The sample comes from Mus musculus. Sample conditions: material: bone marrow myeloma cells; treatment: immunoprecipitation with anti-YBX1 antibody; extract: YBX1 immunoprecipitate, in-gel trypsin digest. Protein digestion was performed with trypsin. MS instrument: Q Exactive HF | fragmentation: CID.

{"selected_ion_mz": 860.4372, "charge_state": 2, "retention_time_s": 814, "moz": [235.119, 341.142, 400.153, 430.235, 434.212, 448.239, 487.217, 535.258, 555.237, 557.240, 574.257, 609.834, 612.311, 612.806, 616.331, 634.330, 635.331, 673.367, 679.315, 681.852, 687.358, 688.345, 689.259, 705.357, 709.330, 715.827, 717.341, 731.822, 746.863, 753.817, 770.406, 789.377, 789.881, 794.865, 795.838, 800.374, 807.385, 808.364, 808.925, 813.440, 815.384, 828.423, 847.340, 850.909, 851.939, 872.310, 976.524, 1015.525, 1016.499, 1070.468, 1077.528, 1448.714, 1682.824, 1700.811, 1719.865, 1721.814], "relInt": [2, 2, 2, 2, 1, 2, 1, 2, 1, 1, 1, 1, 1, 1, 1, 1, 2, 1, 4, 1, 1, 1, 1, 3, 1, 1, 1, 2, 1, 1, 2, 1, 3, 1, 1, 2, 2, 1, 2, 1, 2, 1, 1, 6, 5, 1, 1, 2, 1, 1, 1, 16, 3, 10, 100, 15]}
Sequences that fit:
1. ATVPQHATSGPGPADVSK | 80%
Neutral mass: 1718.860 Da
Ions assigned: y4-H2O (430.24), y4 (448.24), y12-NH3²⁺ (535.26), y13²⁺ (612.31), y6 (616.33), b6 (634.33), b7-H2O (687.36), b7-NH3 (688.35), b7 (705.36), y8 (770.41), b8-NH3 (789.38), prec-NH3²⁺ (851.94), y11 (1015.53), y15 (1448.71), prec (1719.87)